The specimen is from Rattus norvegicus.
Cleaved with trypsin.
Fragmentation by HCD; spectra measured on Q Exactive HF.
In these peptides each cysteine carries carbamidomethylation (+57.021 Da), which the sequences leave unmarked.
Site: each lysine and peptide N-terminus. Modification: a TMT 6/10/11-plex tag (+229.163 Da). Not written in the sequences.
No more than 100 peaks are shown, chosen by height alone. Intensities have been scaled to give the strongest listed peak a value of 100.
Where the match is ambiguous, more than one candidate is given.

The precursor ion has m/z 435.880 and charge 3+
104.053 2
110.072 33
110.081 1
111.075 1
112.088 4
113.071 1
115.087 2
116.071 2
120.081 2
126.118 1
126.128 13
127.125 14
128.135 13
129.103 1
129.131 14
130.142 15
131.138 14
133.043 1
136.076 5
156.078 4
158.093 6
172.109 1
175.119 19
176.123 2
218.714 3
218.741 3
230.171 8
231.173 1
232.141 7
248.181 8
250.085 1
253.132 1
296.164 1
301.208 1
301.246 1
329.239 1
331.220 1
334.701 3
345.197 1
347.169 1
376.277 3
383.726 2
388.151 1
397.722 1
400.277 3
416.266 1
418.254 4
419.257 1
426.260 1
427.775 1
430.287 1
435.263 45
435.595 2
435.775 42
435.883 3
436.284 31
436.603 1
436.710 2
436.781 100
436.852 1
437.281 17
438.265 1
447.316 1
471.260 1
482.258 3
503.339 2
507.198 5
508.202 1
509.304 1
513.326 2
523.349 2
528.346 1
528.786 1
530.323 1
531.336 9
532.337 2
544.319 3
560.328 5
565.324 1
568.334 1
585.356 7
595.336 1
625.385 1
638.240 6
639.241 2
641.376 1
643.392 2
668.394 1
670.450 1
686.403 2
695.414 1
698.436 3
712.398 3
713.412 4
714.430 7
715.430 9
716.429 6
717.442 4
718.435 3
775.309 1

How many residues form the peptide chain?
Peptide length = 9 residues.

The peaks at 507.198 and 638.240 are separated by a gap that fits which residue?
It works out to 131.042, which fits methionine (M) (residue mass 131.040).

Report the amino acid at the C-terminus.
Arginine [R].

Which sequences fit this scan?
TSLHMCDGR [high, 99%]

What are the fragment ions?
104.053 -> immonium M; 110.072 -> immonium H; 111.075 -> immonium H isotope; 112.088 -> immonium R-NH3; 126.118 -> tag reporter; 126.128 -> tag reporter; 127.125 -> tag reporter; 128.135 -> tag reporter; 129.131 -> tag reporter; 130.142 -> tag reporter; 131.138 -> tag reporter; 133.043 -> immonium C(cam); 158.093 -> y1-NH3+; 175.119 -> y1+; 176.123 -> y1+ isotope; 230.171 -> tag ion; 231.173 -> tag ion isotope; 232.141 -> y2+; 331.220 -> b1+; 334.701 -> b4++; 347.169 -> y3+; 388.151 -> y6++; 418.254 -> b2+; 419.257 -> b2+ isotope; 435.883 -> precursor+++; 503.339 -> a3+; 507.198 -> y4+; 508.202 -> y4+ isotope; 513.326 -> b3-H2O+; 531.336 -> b3+; 532.337 -> b3+ isotope; 638.240 -> y5+; 639.241 -> y5+ isotope; 668.394 -> b4+

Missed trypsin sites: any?
None present.